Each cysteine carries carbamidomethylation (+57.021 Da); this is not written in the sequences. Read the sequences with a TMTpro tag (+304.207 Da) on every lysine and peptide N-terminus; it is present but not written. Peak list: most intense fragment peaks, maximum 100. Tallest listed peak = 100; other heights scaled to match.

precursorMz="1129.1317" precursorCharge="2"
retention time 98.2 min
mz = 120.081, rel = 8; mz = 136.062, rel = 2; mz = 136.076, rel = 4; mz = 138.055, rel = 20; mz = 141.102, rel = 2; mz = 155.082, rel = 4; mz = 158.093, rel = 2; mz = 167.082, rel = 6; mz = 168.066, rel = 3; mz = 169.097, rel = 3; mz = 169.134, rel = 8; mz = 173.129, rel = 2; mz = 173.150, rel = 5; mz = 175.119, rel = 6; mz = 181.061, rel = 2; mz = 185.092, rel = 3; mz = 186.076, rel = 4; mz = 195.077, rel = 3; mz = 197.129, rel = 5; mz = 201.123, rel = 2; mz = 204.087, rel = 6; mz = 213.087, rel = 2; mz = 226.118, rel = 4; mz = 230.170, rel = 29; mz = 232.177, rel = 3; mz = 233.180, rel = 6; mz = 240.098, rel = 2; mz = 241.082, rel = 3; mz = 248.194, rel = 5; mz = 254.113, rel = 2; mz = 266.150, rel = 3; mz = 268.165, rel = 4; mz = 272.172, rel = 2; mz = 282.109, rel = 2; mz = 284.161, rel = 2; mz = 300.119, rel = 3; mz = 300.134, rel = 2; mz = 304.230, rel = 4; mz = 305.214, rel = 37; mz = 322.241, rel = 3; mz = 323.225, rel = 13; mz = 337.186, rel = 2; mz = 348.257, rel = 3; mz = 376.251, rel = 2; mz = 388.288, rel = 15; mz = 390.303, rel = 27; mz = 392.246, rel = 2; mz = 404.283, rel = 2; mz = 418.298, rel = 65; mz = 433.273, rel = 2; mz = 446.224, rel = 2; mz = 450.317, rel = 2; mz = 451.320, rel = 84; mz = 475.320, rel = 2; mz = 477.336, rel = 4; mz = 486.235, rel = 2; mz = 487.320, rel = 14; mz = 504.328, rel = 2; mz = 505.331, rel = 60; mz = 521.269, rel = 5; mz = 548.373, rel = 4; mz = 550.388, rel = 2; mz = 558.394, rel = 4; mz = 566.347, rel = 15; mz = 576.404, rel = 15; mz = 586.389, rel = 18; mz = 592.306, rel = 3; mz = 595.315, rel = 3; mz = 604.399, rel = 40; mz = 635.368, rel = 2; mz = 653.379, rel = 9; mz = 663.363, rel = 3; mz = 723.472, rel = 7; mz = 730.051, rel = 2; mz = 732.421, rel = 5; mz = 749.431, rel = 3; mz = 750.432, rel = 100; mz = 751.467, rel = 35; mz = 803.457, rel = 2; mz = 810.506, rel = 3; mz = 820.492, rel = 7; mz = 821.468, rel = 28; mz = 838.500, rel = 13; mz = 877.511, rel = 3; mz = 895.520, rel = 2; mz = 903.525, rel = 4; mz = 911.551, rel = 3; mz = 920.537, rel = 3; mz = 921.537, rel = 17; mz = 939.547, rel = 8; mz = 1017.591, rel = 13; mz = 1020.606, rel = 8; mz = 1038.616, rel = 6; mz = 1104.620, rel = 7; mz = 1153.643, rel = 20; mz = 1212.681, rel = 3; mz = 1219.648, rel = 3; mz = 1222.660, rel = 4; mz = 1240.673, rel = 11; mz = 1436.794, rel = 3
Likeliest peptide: LSVFSTVDSPVAPSDK
Confidence: secure, 99%
Molecular formula: C89[13C]14H167N19[15N]4O32
Calculated mass: 2256.2499 Da
Precursor mass error: -0.4 ppm
Matched intensity: 78%
Organism: Mus musculus
Precursor neutral mass: 2256.249 Da
Residues whose order the peaks leave open: none
Fragment annotation: 451.320 [y1] | 566.347 [y2] | 653.379 [y3] | 750.432 [y4] | 821.468 [y5] | 920.537 [y6] | 1017.591 [y7] | 1104.620 [y8] | 1219.648 [y9] | 418.298 [b1] | 505.331 [b2] | 604.399 [b3] | 751.467 [b4] | 838.500 [b5] | 939.547 [b6] | 1038.616 [b7] | 1153.643 [b8] | 1240.673 [b9] | 1436.794 [b11] | 635.368 [y3-18] | 732.421 [y4-18] | 803.457 [y5-18] | 487.320 [b2-18] | 586.389 [b3-18] | 820.492 [b5-18] | 921.537 [b6-18] | 1020.606 [b7-18] | 1222.660 [b9-18] | 390.303 [a1] | 477.336 [a2] | 576.404 [a3] | 723.472 [a4] | 810.506 [a5] | 911.551 [a6] | 1212.681 [a9] | 141.102 [int. AP-28] | 167.082 [int. SP-18] | 169.097 [int. AP] | 169.134 [int. PV-28] | 173.129 [int. TV-28] | 185.092 [int. SP] | 197.129 [int. PV] | 201.123 [int. TV] | 266.150 [int. SPV-18] | 268.165 [int. PVA] | 282.109 [int. DSP-18] | 284.161 [int. SPV] | 300.119 [int. DSP] | 120.081 [F immonium] | 305.214 [whole tag]

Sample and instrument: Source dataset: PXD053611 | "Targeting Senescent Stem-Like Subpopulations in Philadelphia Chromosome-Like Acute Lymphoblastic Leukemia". The sample comes from Mus musculus. The study looks for mechanisms of therapeutic escape in CRLF2-rearranged Ph-like acute lymphoblastic leukemia patient-derived xenografts treated in vivo with the JAK inhibitor ruxolitinib. Leukemia cells harvested at five treatment timepoints from two xenograft models were combined in one TMT16 phosphoproteomics pool. The pool was fractionated, and each run is one fraction. Sample conditions: run type: fraction series; material: leukemia cells from xenograft; health: CRLF2-rearranged Ph-like B-cell acute lymphoblastic leukemia; treatment: ruxolitinib in vivo; extract: TiO2 phosphopeptide enrichment; mixed channels: ruxolitinib 0, 3, 7, 28, 56 days in two xenograft models; fraction: 19. Proteins were subjected to digestion with trypsin. Fragmentation was carried out by HCD, with Q Exactive HF as the instrument.